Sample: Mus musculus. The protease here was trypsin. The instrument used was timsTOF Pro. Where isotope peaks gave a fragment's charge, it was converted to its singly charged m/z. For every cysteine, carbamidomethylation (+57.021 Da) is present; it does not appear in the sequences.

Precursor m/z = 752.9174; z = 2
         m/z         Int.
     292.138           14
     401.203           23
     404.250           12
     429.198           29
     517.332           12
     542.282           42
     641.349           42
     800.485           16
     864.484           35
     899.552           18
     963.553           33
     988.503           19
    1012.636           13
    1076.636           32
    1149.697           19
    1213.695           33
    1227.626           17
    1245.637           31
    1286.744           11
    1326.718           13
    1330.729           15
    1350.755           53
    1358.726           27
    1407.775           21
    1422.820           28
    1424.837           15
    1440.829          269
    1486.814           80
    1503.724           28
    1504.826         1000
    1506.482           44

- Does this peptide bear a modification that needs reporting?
  Yes. The peptide carries the following: oxidation on M9.

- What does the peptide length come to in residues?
  It contains 14 residues.

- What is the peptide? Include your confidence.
  PGHHLVTVM[+15.9949]LSGIK, 0.99

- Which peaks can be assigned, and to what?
  292.14 is b3 | 401.20 is a4 | 404.25 is y4 | 429.20 is b4 | 517.33 is y5 | 542.28 is b5 | 641.35 is b6 | 800.49 is y8-CH4SO | 864.48 is y8 | 899.55 is y9-CH4SO | 963.55 is y9 | 988.50 is b9 | 1012.64 is y10-CH4SO | 1076.64 is y10 | 1149.70 is y11-CH4SO | 1213.70 is y11 | 1227.63 is b12-H2O | 1245.64 is b12 | 1330.73 is a13 | 1350.76 is y12 | 1358.73 is b13 | 1407.78 is y13 | 1504.83 is precursor

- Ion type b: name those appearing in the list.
  b3, b4, b5, b6, b9, b12 and b13.

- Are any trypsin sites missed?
  It has none.

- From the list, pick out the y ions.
  y4, y5, y8, y9, y10, y11, y12 and y13.

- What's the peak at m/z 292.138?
  m/z 292.138 corresponds to b3, i.e. the first 3 residues (PGH), charge 1+.